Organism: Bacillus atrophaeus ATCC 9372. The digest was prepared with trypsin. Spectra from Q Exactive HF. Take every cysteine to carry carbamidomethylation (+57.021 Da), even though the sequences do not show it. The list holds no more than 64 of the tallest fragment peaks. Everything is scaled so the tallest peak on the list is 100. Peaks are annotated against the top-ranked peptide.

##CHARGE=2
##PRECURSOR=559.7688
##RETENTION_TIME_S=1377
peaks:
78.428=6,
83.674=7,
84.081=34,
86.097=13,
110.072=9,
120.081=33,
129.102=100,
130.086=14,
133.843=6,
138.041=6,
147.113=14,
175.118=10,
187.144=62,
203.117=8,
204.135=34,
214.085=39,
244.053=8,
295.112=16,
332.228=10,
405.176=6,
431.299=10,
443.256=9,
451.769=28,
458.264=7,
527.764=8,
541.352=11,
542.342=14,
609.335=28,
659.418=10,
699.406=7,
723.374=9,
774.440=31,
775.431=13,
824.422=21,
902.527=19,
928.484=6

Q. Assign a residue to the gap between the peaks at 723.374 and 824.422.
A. Gap: 101.048 | Match: threonine (T) | Residue mass: 101.048

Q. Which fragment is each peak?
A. 84.081 imm. K-NH3; 110.072 imm. H; 120.081 imm. F; 129.102 y1-H2O; 130.086 y1-NH3; 147.113 y1; 295.112 b2; 609.335 y5; 723.374 y6; 824.422 y7

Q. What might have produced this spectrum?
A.
- FM(+15.99)TNPEHVK 99%

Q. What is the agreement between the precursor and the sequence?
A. Expected m/z 559.7686; deviation +0.4 ppm.

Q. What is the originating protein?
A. DEAD-box ATP-dependent RNA helicase CshA (cshA, A0ABM5M4I0), residues 197 to 205.

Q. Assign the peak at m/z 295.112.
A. m/z 295.112 is assigned as b2, that is, the first 2 residues (FM), charge 1+.

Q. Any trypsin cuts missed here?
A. No missed sites.